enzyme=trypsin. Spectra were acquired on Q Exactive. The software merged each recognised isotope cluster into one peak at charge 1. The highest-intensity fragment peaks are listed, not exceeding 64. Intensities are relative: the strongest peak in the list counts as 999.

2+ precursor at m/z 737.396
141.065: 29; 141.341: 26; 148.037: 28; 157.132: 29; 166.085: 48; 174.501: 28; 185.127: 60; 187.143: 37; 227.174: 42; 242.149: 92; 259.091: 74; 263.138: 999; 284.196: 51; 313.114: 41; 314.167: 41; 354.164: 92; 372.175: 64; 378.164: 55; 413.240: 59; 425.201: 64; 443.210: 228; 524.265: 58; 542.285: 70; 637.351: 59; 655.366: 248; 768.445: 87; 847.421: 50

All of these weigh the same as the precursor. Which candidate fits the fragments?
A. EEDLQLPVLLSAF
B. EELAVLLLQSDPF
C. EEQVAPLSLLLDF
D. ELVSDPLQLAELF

EELAVLLLQSDPF, labeled B.

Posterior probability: 99%
Interpreted peaks:
166.09  y1 +F
263.14  y2 +P
378.16  y3 +D
259.09  b2 +EE
372.18  b3 +L
443.21  b4 +A
542.29  b5 +V
655.37  b6 +L
768.45  b7 +L
354.16  b3-H2O
425.20  b4-H2O
524.27  b5-H2O
637.35  b6-H2O
157.13  int LA-CO
185.13  int LA
227.17  int LL
242.15  int LQ
284.20  int LAV
314.17  int ELA
413.24  int ELAV